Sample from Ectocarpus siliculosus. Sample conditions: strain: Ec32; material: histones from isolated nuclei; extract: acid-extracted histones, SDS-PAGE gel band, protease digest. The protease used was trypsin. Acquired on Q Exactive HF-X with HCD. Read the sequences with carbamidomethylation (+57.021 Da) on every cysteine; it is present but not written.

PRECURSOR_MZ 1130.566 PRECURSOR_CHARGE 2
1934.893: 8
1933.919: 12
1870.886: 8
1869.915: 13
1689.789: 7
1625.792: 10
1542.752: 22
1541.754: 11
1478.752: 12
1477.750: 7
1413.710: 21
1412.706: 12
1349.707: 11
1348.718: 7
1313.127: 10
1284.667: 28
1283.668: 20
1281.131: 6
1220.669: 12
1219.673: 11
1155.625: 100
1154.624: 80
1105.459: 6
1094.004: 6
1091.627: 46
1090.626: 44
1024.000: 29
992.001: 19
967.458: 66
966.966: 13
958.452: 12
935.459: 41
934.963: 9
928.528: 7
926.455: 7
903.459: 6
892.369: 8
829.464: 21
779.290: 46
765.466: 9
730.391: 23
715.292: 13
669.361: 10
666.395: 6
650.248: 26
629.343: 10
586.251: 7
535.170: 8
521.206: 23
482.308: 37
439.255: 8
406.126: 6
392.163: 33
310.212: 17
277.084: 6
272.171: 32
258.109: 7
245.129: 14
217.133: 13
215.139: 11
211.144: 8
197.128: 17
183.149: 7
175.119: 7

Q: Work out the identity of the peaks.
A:
* 175.12 = y1
* 272.17 = y2
* 482.31 = y4
* 629.34 = y5
* 730.39 = y6
* 829.46 = y7
* 928.53 = y8
* 1154.62 = y10
* 1283.67 = y11
* 1412.71 = y12
* 1541.75 = y13
* 966.97 = y16(2+)
* 215.14 = b2
* 666.40 = y6-CH4SO
* 765.47 = y7-CH4SO
* 1090.63 = y10-CH4SO
* 1219.67 = y11-CH4SO
* 1348.72 = y12-CH4SO
* 1477.75 = y13-CH4SO
* 934.96 = y16-CH4SO(2+)
* 958.45 = y16-NH3(2+)
* 197.13 = b2-H2O
* 310.21 = b3-H2O
* 392.16 = int. PFM(+15.99)
* 406.13 = int. M(+15.99)EE
* 521.21 = int. PFM(+15.99)E
* 535.17 = int. M(+15.99)EEE
* 650.25 = int. PFM(+15.99)EE
* 779.29 = int. PFM(+15.99)EEE
* 1091.63 = y10-CH4SO+i
* 1155.63 = y10+i
* 1220.67 = y11-CH4SO+i
* 1284.67 = y11+i
* 1413.71 = y12+i
* 1478.75 = y13-CH4SO+i

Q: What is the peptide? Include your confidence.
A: ITLPFM(+15.99)EEEPEVVTM(+15.99)PIPR (confidence 99%)

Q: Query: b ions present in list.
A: b2.